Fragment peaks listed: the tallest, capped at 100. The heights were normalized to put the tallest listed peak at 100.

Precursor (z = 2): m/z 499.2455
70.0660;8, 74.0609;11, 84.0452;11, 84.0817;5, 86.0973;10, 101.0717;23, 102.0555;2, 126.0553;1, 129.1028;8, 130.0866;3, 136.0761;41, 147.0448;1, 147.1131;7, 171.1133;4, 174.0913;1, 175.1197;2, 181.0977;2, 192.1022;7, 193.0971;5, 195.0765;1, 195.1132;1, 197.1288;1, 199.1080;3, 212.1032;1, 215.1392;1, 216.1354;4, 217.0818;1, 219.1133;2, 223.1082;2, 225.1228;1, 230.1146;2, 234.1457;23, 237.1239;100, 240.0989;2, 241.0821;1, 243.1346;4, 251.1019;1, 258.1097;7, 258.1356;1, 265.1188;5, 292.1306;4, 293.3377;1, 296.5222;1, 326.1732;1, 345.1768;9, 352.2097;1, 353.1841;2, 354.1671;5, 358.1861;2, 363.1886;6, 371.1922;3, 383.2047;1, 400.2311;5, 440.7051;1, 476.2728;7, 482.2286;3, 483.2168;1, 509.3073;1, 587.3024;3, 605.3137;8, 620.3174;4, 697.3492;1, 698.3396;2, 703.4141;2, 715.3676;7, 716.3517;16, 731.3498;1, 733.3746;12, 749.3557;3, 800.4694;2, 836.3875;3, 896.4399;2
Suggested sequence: TYQELESK
Conf.: 0.99
Modifications: none
Molecular formula: C43H68N10O17
Theoretical neutral mass: 996.4764 Da
Precursor error: +0.1 ppm
Bonds covered: 7 of 7
Protein: Protein BCP1 (BCP1, Q4HZK7)
Species: Gibberella zeae
Annotated peaks: 237.12 [a_2], 136.08 [imm Y], 234.15 [y_2], 101.07 [imm Q], 716.35 [y_6-NH3], 733.37 [y_6], 74.06 [a_1], 84.05 [imm E-H2O], 86.10 [imm L/I], 345.18 [y_3-H2O], 129.10 [y_1-H2O], 605.31 [y_5], 258.11 [internal QE], 476.27 [y_4], 715.37 [y_6-H2O], 147.11 [y_1], 363.19 [y_3], 265.12 [b_2], 84.08 [imm K-NH3], 216.14 [y_2-H2O], 243.13 [internal EL], 292.13 [internal YQ], 130.09 [y_1-NH3], 371.19 [internal QEL], 587.30 [y_5-H2O], 102.06 [imm E], 896.44 [y_7], 353.18 [internal QEL-H2O], 230.11 [internal QE-CO], 358.19 [y_6-H2O^2], 240.10 [internal QE-H2O], 215.14 [internal EL-CO], 225.12 [internal EL-H2O], 217.08 [internal ES]

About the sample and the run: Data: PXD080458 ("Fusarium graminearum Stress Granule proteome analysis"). Biological source: Fusarium graminearum. The study characterises heat shock-induced stress granule-like structures in the wheat pathogen Fusarium graminearum, using purification followed by RNA-seq and proteomics. Proteins in the stress granule-enriched fraction were compared with whole-cell lysate under heat shock to find putative stress granule components, such as the mRNA export factor FgYra1. Sample conditions: extract: stress granule-enriched fraction. Peptides were produced with trypsin as the protease. MS/MS acquired on Q Exactive.